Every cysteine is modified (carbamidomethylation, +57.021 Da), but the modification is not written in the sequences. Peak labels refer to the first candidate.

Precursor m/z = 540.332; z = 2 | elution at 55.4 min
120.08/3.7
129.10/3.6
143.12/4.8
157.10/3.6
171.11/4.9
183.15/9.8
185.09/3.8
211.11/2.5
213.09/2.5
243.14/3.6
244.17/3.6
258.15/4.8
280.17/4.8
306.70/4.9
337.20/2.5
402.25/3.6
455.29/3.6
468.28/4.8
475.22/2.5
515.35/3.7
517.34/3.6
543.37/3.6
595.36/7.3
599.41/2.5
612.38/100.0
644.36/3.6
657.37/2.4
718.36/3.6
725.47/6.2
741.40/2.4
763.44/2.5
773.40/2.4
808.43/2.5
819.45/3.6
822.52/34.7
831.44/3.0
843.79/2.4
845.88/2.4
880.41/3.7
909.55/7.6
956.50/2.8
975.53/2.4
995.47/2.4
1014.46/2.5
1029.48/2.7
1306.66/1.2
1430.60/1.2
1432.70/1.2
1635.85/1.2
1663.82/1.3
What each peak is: 402.25: y3+, 612.38: y5+, 306.70: y5++, 725.47: y6+, 822.52: y7+, 909.55: y8+, 455.29: y8++, 171.11: b2+, 468.28: b5+, 595.36: y5-NH3+, 143.12: a2+
Putative peptide: GISPIPINLR (confidence 99%)
PTMs: none | Chemical formula: C49H86N14O13 | Theoretical neutral mass: 1078.6499 Da | Matched intensity: 61% | Bond coverage: 5 of 9 | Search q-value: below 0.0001 | Precursor neutral mass: 1078.649 Da | Residues the ladder does not order: G1-I2, P6-I7, N8-R10

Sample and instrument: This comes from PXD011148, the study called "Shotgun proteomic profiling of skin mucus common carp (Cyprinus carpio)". The material is from Cyprinus carpio. Recorded for this sample: material: skin mucus; treatment: Ichthyophthirius multifiliis exposure by cohabitation; time: 1 day post-exposure; group: exposed 1 day. Digestion enzyme: trypsin. Source instrument: TripleTOF 5600.